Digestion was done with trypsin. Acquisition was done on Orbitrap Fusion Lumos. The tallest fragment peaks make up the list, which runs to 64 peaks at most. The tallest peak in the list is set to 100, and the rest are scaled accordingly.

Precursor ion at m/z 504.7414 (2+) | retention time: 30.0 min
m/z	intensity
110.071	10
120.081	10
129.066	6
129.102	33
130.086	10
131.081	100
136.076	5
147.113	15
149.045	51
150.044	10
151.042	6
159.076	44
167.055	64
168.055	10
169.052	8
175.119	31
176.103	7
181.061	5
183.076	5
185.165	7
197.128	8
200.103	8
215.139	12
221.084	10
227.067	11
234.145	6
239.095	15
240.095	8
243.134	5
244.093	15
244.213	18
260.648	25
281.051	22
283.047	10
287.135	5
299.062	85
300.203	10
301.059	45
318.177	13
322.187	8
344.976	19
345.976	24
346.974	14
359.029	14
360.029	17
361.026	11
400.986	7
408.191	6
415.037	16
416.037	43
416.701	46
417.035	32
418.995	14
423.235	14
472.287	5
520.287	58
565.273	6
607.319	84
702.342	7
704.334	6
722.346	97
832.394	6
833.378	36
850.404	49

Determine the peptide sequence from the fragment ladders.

Precursor m/z = 504.7414, charge = 2+, neutral mass = 1007.468 Da.

y series, C-terminal end first, starting from the mass of water plus a proton (19.018):
y1 175.119: +156.101 = R
y2 322.187: +147.068 = F
y3 423.235: +101.048 = T
y4 520.287: +97.052 = P
y5 607.319: +87.032 = S
y6 722.346: +115.027 = D
y7 850.404: +128.058 = Q
The last y ion falls 158.07 short of MH+, which corresponds to a gap, perhaps A + S, or G + T

We read the b series from the N-terminus, starting from a proton (1.007):
b2 159.076: +158.069 = a gap, perhaps A + S, or G + T
b3 287.135: +128.059 = Q

That gives <158.069>QDSPTFR; these steps do not settle the rest.

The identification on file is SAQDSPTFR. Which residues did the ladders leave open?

158.069 Da is SA, whose residues add up to 158.069.
Its calculated mass is 1007.467 Da, and the precursor gives 1007.468.

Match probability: 99%
Fragment annotation: 120.081 [imm F] | 131.081 [a2] | 159.076 [b2] | 175.119 [y1] | 200.103 [internal-AQ] | 244.093 [internal-QD] | 260.648 [y4(2+)] | 287.135 [b3] | 322.187 [y2] | 416.701 [y7-H2O(2+)] | 423.235 [y3] | 520.287 [y4] | 607.319 [y5] | 704.334 [y6-H2O] | 722.346 [y6] | 832.394 [y7-H2O] | 833.378 [y7-NH3] | 850.404 [y7]